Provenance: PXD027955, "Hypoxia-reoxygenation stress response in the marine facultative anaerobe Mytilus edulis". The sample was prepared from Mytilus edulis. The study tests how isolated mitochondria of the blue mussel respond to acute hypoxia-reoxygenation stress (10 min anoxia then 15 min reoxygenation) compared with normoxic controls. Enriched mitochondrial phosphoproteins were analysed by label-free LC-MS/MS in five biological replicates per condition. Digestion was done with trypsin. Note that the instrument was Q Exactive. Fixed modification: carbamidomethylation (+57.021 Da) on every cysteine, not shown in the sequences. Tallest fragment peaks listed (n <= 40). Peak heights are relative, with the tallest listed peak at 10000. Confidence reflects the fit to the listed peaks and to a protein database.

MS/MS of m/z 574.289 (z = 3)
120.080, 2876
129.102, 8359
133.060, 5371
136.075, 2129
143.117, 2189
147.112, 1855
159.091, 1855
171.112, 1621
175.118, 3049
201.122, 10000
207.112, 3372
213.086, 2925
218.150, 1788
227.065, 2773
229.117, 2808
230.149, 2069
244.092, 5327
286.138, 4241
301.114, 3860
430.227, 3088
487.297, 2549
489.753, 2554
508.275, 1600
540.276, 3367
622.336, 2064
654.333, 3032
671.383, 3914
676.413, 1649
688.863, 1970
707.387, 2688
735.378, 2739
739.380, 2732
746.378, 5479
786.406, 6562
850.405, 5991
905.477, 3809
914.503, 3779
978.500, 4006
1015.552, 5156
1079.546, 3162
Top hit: DQGIDITKDTM[Oxidation]ALQR - 0.99
Molecular formula: C70H121N21O27S
Calculated monoisotopic mass: 1719.8461 Da
Cleavages seen: 9 of 14
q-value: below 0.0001
Source protein: DnaK (MEDL_37204, A0A8S3T4L3)
Position in protein: 291-305
Species: Mytilus edulis
Observed mass: 1719.845 Da
Residues whose order the peaks leave open: D1-Q2, D5-I6, T10-M11, A12-Q14
Peak labels: y1 175.118, b2-NH3 227.065, b2 244.092, GID internal 286.138, b3 301.114, y4 487.297, y8²⁺ 489.753, y9-CH4SO²⁺ 508.275, y9²⁺ 540.276, y11-CH4SO²⁺ 622.336, y11²⁺ 654.333, y6-CH4SO 671.383, y13-CH4SO²⁺ 707.387, y6 735.378, y13²⁺ 739.380, y7-CH4SO 786.406, y7 850.405, y8-CH4SO 914.503, y8 978.500, y9-CH4SO 1015.552, y9 1079.546